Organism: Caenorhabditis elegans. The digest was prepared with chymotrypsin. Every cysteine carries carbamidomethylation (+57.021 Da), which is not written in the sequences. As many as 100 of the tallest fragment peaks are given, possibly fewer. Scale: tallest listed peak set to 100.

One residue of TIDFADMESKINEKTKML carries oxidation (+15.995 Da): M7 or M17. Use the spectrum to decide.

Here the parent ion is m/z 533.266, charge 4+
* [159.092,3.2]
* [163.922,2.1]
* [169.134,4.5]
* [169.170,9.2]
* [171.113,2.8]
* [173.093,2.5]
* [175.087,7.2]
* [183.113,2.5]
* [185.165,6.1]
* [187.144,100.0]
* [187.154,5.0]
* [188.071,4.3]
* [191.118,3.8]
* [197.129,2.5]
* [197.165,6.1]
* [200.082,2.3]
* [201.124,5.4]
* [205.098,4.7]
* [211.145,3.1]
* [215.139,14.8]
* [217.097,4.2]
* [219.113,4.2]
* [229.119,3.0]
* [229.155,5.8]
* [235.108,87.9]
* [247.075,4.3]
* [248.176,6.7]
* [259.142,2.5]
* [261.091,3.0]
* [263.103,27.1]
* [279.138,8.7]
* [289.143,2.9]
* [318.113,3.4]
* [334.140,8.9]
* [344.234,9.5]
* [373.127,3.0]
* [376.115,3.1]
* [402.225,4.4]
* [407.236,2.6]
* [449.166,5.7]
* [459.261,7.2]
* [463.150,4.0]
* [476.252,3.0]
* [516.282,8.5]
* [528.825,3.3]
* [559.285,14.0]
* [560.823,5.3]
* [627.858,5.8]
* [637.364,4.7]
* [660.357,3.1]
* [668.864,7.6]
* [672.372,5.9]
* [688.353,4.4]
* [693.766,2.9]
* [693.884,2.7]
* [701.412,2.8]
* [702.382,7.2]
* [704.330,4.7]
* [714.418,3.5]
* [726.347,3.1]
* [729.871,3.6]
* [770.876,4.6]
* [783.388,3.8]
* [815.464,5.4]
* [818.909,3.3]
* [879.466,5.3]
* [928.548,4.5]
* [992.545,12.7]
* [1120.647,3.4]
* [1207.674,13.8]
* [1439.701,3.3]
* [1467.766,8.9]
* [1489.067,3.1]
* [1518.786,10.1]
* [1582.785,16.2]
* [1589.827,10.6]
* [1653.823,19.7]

There is a fit between y2 at 279.138, y8 at 992.545 and y10 at 1207.674 and M17, and none between y2 at 279.138, y8 at 992.545 and y10 at 1207.674 and M7. Site: M17. Peptide: TIDFADMESKINEKTKM(+15.99)L.

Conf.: very high, 99%
Explained peaks: 187.144: a2, 1653.823: y14, 1582.785: y13, 215.139: b2, 1207.674: y10, 992.545: y8, 1589.827: y14-CH4SO, 1518.786: y13-CH4SO, 334.140: int DFA, 1467.766: y12, 279.138: y2, 668.864: y11²⁺, 449.166: int DFAD, 815.464: y7-CH4SO, 560.823: y9²⁺, 879.466: y7, 928.548: y8-CH4SO, 463.150: int DMES, 783.388: y13-NH3²⁺, 318.113: int ADM, 1120.647: y9, 818.909: y14-NH3²⁺, 528.825: y9-CH4SO²⁺, 660.357: y11-NH3²⁺, 407.236: y3, 197.129: b2-H2O